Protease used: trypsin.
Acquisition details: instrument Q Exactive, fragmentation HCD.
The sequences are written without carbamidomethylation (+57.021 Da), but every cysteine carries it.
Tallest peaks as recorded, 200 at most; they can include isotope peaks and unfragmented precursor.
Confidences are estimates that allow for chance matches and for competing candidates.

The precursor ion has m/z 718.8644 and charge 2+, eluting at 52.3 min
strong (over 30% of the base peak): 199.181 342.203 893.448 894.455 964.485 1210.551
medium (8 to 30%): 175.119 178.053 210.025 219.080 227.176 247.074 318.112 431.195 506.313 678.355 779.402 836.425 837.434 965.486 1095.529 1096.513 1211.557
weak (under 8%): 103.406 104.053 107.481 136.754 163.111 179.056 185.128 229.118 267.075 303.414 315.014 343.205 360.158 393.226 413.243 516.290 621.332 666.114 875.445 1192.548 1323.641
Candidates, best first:
1. LLDMAGGTGDIAFR | 99%
PTMs: none | Formula: C62H101N17O20S | Theoretical neutral mass: 1435.7129 Da | Precursor error: +0.9 ppm | Share of listed intensity explained: 87% | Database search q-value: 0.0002 | Precursor neutral mass: 1435.714 Da | Order not shown by the fragments: A12-F13
Peaks accounted for: y_1 (175.119), y_3 (393.226), y_4 (506.313), y_5 (621.332), y_6 (678.355), y_7 (779.402), y_8 (836.425), y_9 (893.448), y_10 (964.485), y_11 (1095.529), y_12 (1210.551), y_13 (1323.641), b_2 (227.176), b_3 (342.203), y_9-H2O (875.445), y_12-H2O (1192.548), a_2 (199.181), int. IA (185.128), int. DM-CO (219.080), int. LD (229.118), int. DM (247.074), int. DMA (318.112), int. LDM (360.158), int. LDMA (431.195), immonium M (104.053), b_3 isotope (343.205), y_8 isotope (837.434), y_9 isotope (894.455), y_10 isotope (965.486), y_12 isotope (1211.557)